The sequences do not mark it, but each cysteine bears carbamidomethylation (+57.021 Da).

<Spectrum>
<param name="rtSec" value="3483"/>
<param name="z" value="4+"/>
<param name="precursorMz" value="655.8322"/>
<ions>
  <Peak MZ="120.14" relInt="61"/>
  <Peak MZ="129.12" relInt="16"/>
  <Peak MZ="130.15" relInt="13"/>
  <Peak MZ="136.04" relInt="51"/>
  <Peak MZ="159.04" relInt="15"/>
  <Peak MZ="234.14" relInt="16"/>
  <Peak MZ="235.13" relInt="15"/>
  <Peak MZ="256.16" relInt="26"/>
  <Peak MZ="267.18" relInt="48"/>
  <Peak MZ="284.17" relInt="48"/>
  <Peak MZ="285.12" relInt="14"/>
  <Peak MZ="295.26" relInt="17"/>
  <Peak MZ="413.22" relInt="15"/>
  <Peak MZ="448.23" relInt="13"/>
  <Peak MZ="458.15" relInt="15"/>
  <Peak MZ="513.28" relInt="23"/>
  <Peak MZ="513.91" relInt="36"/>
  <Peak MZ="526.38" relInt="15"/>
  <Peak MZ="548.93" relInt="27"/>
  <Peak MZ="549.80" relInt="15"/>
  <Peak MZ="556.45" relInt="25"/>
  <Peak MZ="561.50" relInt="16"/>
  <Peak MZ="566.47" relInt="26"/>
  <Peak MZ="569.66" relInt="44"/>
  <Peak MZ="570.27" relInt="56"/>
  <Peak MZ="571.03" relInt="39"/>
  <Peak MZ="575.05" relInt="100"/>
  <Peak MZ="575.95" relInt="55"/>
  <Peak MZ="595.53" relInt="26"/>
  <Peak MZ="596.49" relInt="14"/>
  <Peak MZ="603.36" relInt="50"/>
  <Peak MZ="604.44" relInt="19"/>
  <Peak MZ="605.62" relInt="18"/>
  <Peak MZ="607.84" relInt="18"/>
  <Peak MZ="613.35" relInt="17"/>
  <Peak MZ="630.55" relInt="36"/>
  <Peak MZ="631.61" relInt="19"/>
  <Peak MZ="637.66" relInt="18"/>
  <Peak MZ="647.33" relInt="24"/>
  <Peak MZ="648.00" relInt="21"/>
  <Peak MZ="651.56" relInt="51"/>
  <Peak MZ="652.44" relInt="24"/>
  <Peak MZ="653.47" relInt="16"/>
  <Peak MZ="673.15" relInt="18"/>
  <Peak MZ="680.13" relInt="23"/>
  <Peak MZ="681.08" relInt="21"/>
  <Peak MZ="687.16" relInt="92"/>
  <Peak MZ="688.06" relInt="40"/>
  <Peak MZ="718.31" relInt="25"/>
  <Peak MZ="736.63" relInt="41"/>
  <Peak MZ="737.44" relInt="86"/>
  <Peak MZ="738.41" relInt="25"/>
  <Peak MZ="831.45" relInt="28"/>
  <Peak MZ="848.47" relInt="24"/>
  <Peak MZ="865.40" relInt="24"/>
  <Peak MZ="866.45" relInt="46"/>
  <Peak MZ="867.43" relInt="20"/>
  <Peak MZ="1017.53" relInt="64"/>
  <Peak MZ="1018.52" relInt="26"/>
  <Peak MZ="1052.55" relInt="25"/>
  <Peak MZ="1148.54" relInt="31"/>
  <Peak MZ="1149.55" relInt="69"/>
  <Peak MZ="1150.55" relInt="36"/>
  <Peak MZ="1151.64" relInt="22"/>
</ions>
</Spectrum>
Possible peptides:
1) RKAFCSFQIYAVPWQ(deam)GTMTLSK 0.65
2) RKAFCSFQ(deam)IYAVPWQGTMTLSK 0.20
Protein: Cystatin-C (CST3, P01034) | Protein positions: 119-140 | Protein's organism: Homo sapiens | Neutral mass: 2619.300 Da
Peak labels (best match): {"Imm-F": 120.14, "a1+ or y1-H2O+": 129.12, "Imm-Y": 136.04, "Imm-W": 159.04, "y2+": 234.14, "b2-H2O+": 267.18, "y4+": 448.23, "b8++": 513.28, "b9++": 570.27, "b16+++": 648.00, "b11++": 687.16, "b12++": 736.63, "y7+": 737.44, "y7+ isotope": 738.41, "y8-H2O+": 848.47, "y8+": 866.45, "y8+ isotope": 867.43, "y9+": 1052.55, "y10+": 1149.55, "y10+ isotope": 1150.55}

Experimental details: Sample origin: Homo sapiens. Conditions of this sample: material: cerebrospinal fluid. Digestion protease: trypsin. How were the spectra acquired? On Orbitrap Fusion Lumos, using HCD. Fragments were measured at unit resolution, so match them within 0.5 m/z.